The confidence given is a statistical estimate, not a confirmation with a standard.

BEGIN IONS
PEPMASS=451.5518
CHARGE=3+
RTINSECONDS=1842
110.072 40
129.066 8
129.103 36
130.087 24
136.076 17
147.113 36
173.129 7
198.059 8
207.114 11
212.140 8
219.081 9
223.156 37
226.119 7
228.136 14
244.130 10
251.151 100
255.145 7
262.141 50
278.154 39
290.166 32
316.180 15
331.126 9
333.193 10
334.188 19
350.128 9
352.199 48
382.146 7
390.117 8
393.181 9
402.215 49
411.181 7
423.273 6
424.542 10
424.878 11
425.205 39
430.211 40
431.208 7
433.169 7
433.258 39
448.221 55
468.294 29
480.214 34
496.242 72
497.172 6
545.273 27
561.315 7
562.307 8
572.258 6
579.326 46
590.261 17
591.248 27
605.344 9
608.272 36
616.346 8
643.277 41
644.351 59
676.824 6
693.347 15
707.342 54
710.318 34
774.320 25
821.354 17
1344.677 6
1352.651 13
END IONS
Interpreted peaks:
y1	147.113
y2	262.141
y3	425.205
y4	496.242
y5	643.277
y6	774.320
b2	251.151
b3	352.199
b5	579.326
b5^2	290.166
y1-H2O	129.103
y1-NH3	130.087
y2-H2O	244.130
y6-CH4SO	710.318
b3-H2O	334.188
b4-H2O	433.258
b5-H2O	561.315
b6-NH3	693.347
a2	223.156
precursor^2	676.824
int M[+15.9949]A	219.081
int VQ	228.136
int M[+15.9949]AY	382.146
int M[+15.9949]AYD	497.172
immonium H	110.072
immonium Y	136.076
Top candidate: HLTVQMM[+15.9949]AYDK
Confidence in the match: 98%
Modifications: oxidation on M7; Elemental formula: C58H93N15O18S2; Intensity explained: 54%; Cleavages seen: 8 of 10; Protein: Voltage-dependent L-type calcium channel subunit beta-3 (CACNB3, P54284); Position in protein: 314-324; Species: Homo sapiens; Neutral mass: 1351.634 Da

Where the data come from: Species sampled: Homo sapiens. The proteins had been digested by trypsin. Acquired with HCD fragmentation.